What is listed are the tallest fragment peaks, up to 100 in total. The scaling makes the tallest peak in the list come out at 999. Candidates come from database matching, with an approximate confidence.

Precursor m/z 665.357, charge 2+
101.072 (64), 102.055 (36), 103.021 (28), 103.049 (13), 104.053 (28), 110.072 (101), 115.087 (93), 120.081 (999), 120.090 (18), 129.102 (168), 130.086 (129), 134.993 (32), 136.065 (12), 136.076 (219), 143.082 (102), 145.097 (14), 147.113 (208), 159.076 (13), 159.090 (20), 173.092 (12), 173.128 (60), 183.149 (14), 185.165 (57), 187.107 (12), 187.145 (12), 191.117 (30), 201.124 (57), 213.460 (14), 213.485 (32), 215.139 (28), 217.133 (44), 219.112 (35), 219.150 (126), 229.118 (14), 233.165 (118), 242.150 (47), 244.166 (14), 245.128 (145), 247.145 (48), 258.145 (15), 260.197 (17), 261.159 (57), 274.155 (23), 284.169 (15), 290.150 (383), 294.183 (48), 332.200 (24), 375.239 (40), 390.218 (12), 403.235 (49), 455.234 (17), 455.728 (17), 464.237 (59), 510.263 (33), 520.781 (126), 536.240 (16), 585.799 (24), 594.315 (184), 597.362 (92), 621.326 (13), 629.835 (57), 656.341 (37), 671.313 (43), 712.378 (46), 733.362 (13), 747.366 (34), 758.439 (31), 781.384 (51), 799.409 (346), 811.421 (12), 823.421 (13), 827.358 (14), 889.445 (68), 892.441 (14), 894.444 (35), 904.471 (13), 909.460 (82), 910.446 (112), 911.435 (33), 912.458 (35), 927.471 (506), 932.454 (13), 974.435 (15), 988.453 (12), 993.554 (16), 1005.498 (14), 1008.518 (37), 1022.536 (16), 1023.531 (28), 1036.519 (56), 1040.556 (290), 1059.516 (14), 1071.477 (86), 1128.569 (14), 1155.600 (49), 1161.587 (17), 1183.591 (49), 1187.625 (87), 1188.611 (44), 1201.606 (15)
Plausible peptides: {"AAFLQSDRFFK": "strong"}
Chemical formula: C63H92N16O16 | Monoisotopic mass: 1328.6877 Da | Share of listed intensity explained: 69% | Cleavages seen: 8 of 10 | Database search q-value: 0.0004 | Protein's organism: Mus musculus | Measured neutral mass: 1328.699 Da
Fragment assignments: 147.113 -> y1, 294.183 -> y2, 712.378 -> y5, 799.409 -> y6, 927.471 -> y7, 464.237 -> y7^2, 1040.556 -> y8, 520.781 -> y8^2, 1187.625 -> y9, 594.315 -> y9^2, 629.835 -> y10^2, 143.082 -> b2, 290.150 -> b3, 403.235 -> b4, 1036.519 -> b9, 1183.591 -> b10, 129.102 -> y1-18, 130.086 -> y1-17, 909.460 -> y7-18, 910.446 -> y7-17, 455.234 -> y7-18^2, 455.728 -> y7-17^2, 1022.536 -> y8-18, 1023.531 -> y8-17, 585.799 -> y9-17^2, 621.326 -> y10-17^2, 115.087 -> a2, 375.239 -> a4, 1155.600 -> a10, 656.341 -> precursor-18^2, 191.117 -> internal-AF-28, 219.112 -> internal-AF, 233.165 -> internal-FL-28, 242.150 -> internal-LQ, 261.159 -> internal-FL, 332.200 -> internal-AFL, 101.072 -> imm Q, 120.081 -> imm F

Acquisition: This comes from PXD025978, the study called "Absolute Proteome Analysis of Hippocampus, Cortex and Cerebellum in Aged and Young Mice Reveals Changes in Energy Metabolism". organism=Mus musculus. Digest: trypsin. MS/MS on Q Exactive HF, fragmentation by HCD.